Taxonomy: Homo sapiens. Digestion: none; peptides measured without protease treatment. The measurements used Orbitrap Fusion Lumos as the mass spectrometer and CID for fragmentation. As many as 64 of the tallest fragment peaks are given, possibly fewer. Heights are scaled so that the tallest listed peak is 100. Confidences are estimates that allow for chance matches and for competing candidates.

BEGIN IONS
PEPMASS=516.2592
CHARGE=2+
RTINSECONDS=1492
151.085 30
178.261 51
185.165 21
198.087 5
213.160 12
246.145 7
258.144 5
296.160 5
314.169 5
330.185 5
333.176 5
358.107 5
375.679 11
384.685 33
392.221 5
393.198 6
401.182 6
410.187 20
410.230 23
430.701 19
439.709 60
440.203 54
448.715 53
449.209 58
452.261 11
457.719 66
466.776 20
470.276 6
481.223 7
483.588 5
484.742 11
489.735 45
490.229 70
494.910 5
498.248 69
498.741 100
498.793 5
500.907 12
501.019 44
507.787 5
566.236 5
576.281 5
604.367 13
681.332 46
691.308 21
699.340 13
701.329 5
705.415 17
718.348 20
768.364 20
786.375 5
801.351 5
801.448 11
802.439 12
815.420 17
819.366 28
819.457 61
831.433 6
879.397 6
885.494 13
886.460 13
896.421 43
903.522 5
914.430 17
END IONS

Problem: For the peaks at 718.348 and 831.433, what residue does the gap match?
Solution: The gap comes to 113.085. The residue that fits is leucine or isoleucine (L/I), residue mass 113.084.

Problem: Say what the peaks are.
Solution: y2+ +QV at 246.145; y3+ +S at 333.176; y6+ +RDN at 718.348; y7+ +I at 831.433; b3+ +EAI at 314.169; b4+ +R at 470.276; b6+ +DN at 699.340; b7+ +S at 786.375; b8+ +Q at 914.430; b8++ at 457.719; y6-NH3+ at 701.329; b3-H2O+ at 296.160; b4-H2O+ at 452.261; b6-H2O+ at 681.332; b7-H2O+ at 768.364; b7-H2O++ at 384.685; b8-H2O+ at 896.421; b8-H2O++ at 448.715; b8-NH3++ at 449.209

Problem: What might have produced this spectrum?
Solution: EAIRDNSQV
Confidence: confident

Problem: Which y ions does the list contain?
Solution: y2, y3, y6 and y7.

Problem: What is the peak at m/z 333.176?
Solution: The signal at m/z 333.176 corresponds to y3+, namely the last 3 residues (SQV), charge 1+.

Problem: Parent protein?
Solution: Caveolae-associated protein 2 (CAVIN2, O95810), residues 45 to 53.